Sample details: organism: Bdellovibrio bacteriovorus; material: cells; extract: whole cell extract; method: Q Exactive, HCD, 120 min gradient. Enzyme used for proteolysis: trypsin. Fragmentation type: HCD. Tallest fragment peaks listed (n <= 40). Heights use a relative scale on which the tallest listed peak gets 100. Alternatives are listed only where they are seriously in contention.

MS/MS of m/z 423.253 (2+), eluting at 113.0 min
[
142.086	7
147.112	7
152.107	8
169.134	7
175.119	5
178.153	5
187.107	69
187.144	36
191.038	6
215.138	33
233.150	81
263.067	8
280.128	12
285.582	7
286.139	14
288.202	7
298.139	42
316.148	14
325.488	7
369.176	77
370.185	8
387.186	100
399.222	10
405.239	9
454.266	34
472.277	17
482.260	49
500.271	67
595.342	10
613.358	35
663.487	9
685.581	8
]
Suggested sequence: EK(+58.01)AILTI
Confidence: 75%
What each peak is:
[
142.086	7 ?
147.112	7 ?
152.107	8 ?
169.134	7 ?
175.119	5 ?
178.153	5 ?
187.107	69 ?
187.144	36 ?
191.038	6 ?
215.138	33 y(2)-H2O
233.150	81 y(2)
263.067	8 ?
280.128	12 ?
285.582	7 ?
286.139	14 ?
288.202	7 ?
298.139	42 b(2)-H2O
316.148	14 b(2)
325.488	7 ?
369.176	77 b(3)-H2O
370.185	8 ?
387.186	100 b(3)
399.222	10 ?
405.239	9 ?
454.266	34 ?
472.277	17 a(4)
482.260	49 b(4)-H2O
500.271	67 b(4)
595.342	10 b(5)-H2O
613.358	35 b(5)
663.487	9 ?
685.581	8 ?
]